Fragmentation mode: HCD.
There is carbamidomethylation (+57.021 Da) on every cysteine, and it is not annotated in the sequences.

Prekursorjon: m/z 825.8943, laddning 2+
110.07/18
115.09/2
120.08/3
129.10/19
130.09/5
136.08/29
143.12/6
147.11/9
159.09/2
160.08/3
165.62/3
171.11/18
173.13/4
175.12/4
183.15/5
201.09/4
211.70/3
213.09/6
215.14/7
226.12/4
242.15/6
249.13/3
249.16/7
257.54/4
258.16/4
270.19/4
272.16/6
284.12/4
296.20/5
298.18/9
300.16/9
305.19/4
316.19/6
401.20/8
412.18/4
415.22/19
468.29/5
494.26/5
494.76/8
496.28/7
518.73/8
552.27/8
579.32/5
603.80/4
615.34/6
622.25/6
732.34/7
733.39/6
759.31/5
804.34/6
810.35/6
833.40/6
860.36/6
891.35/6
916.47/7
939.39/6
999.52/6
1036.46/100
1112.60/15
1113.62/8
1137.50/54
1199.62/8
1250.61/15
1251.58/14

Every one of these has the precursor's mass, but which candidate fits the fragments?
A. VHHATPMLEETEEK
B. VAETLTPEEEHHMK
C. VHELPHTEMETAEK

Choose B, VAETLTPEEEHHMK.

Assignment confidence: 0.99
Fragment matches:
ion	m/z
immonium H	110.07
y1-18	129.10
y1-17	130.09
a2	143.12
y1	147.11
b2	171.11
int(AE)	201.09
int(TL)	215.14
a3	272.16
int(TLT-18)	298.18
b3	300.16
int(TLT)	316.19
b4	401.20
y3	415.22
b5-18	496.28
y8(2+)	518.73
y4	552.27
b6	615.34
int(PEEEH)	622.25
y12-17(2+)	732.34
y6	810.35
y7	939.39
y8	1036.46
y9	1137.50
y10	1250.61